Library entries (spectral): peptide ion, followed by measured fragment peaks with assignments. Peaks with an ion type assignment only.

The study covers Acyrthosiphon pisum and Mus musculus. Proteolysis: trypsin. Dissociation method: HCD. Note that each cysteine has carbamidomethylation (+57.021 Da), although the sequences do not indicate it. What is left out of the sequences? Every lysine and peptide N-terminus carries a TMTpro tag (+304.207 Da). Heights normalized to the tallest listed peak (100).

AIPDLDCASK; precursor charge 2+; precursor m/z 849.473
305.215	25	intact tag
348.257	15	a1
376.252	97	b1
451.320	44	y1
461.341	18	a2
489.336	85	b2
538.353	24	y2
609.390	11	y3
701.416	25	b4
769.420	35	y4
884.448	16	y5
929.527	17	b6
997.532	25	y6
1089.554	8	b7
1160.596	7	b8
1209.612	100	y8
1322.697	14	y9
Estimated confidence: secure, 99%

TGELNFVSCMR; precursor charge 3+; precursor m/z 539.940
120.081	100	Imm-F
175.119	15	y1
305.215	38	intact tag
553.223	22	y4
592.326	29	b3
652.291	13	y5
705.410	10	b4
819.452	14	b5
Estimated confidence: secure, 98%

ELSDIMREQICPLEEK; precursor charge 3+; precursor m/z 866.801
305.215	63	intact tag
434.258	54	b1
451.321	98	y1
547.340	20	b2
580.363	46	y2
709.406	36	y3
749.401	100	b4
840.421	23	b11^2
840.927	28	b11^2 13C
862.486	42	b5
919.543	76	y5
925.501	43	y12^2
925.999	61	y12^2 13C
993.530	23	b6
1010.016	25	b14^2
1010.516	39	b14^2 13C
1079.575	37	y6
1083.067	20	y15^2
1083.566	32	y15^2 13C
Estimated confidence: secure, 99%